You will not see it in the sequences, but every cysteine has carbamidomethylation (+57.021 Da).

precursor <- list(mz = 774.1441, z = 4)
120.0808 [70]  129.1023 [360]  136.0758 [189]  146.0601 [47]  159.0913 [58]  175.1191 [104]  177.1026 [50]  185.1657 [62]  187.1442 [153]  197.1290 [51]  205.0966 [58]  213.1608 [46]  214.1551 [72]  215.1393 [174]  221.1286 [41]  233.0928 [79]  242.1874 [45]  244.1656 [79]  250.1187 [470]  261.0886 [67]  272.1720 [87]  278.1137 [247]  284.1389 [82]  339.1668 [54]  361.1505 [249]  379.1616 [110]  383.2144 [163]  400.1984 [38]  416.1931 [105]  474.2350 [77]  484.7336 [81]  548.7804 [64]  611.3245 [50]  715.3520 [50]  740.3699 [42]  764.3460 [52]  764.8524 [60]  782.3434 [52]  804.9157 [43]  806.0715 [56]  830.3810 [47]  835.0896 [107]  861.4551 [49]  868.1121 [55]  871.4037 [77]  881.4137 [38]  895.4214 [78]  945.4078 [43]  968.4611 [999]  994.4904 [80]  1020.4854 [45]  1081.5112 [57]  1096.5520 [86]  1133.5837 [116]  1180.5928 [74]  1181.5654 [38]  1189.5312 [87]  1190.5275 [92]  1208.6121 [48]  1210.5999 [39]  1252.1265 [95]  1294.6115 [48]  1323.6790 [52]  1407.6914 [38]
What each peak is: 175.1191: y1 +R | 383.2144: y3 +AH | 611.3245: y5 +ID | 740.3699: y6 +E | 871.4037: y7 +M | 968.4611: y8 +P | 484.7336: y8++ | 1096.5520: y9 +K | 548.7804: y9++ | 1323.6790: y11 +NL | 804.9157: y13++ +WV | 861.4551: y14++ +I | 1208.6121: y21++ | 806.0715: y21+++ | 1252.1265: y22++ +S | 835.0896: y22+++ | 868.1121: y23+++ +V | 278.1137: b2 +NY | 379.1616: b3 +T | 261.0886: b2-NH3 | 361.1505: b3-H2O | 474.2350: b4-H2O | 250.1187: a2 | 185.1657: internal-LV-CO | 187.1442: internal-TL-CO | 197.1290: internal-TL-H2O | 213.1608: internal-LV | 215.1393: internal-TL | 242.1874: internal-LK | 400.1984: internal-WVN | 136.0758: imm Y | 159.0913: imm W
Proposed sequence: NYTLVSGGTDNHLIWVNLKPMEIDAHR
Probability correct: 99%
Modified residues: none | Formula: C137H213N39O41S | Error: -0.9 ppm | Intensity explained: 64% | Protein match: Serine hydroxymethyltransferase (DPMN_026357, A0A9D4RE75) | Observed mass: 3092.547 Da
Probably mixed in: QIDPFDDGAWEPR [z=2] - 272.1720: y2 | 715.3520: y6 | 830.3810: y7 | 945.4078: y8 | 1189.5312: y10

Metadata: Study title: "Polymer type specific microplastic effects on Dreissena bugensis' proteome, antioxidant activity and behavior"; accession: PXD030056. Biological source: Dreissena rostriformis bugensis. Quagga mussels (Dreissena bugensis) were exposed for nine days to microplastic particles of polyamide, polyethylene terephthalate, polystyrene or polylactic acid, or to ground mussel shell as a natural particle control. Behaviour, antioxidant enzyme activity and the digestive gland proteome were compared between exposure groups. The sample: material: digestive gland. Cleavage enzyme: trypsin. The instrument used was Q Exactive HF-X.